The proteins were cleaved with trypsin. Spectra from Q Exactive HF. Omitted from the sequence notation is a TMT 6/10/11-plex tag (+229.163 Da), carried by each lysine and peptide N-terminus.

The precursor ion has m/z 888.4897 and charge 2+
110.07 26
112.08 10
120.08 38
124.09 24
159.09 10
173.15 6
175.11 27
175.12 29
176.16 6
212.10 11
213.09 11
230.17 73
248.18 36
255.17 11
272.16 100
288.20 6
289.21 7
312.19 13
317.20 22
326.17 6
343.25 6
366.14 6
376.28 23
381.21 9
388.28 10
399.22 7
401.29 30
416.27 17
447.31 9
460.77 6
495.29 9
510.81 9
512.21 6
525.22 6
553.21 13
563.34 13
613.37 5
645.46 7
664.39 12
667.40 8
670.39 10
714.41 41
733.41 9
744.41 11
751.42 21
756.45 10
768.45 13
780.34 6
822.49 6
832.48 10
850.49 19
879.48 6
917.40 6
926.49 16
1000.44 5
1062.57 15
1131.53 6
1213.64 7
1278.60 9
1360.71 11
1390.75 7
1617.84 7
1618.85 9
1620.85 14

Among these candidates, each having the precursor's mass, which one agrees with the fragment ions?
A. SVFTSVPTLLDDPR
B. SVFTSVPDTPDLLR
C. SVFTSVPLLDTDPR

B: SVFTSVPDTPDLLR. Matched b and y ions: 10 for A, 15 for B and 10 for C.

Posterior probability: 0.99
Ions assigned:
y1 +R 175.12
y2 +L 288.20
y3 +L 401.29
y5 +PD 613.37
y6 +T 714.41
y8 +PD 926.49
y11 +TSV 1213.64
y12 +F 1360.71
b1 +S 317.20
b2 +V 416.27
b3 +F 563.34
b4 +T 664.39
b5 +S 751.42
b6 +V 850.49
b8 +PD 1062.57
b5-H2O 733.41
b6-H2O 832.48
a1 289.21
a2 388.28
a6 822.49
prec-H2O^2 879.48
int. PDL 326.17
imm(F) 120.08
cleaved tag 230.17